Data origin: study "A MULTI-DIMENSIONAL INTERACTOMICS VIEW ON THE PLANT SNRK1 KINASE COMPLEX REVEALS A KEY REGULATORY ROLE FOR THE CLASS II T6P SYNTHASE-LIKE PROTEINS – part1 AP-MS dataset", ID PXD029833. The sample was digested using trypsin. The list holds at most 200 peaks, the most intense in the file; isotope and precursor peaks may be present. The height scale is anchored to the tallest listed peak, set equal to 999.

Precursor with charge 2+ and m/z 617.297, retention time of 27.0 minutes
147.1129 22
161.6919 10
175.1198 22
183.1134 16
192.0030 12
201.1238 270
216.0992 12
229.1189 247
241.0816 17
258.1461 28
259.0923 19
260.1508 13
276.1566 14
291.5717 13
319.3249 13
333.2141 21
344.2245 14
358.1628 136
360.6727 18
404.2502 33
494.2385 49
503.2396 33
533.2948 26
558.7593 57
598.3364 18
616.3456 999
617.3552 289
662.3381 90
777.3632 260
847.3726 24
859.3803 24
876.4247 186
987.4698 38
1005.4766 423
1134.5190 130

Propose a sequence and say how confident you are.
VEEVDEEKEK [almost certain, 99%]

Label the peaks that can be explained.
147.1129 -> y1, 201.1238 -> a2, 229.1189 -> b2, 241.0816 -> int. EE-18, 258.1461 -> y2-18, 259.0923 -> int. EE, 276.1566 -> y2, 358.1628 -> b3, 404.2502 -> y3, 494.2385 -> y8-18^2, 503.2396 -> y8^2, 533.2948 -> y4, 558.7593 -> y9-18^2, 662.3381 -> y5, 777.3632 -> y6, 876.4247 -> y7, 987.4698 -> y8-18, 1005.4766 -> y8, 1134.5190 -> y9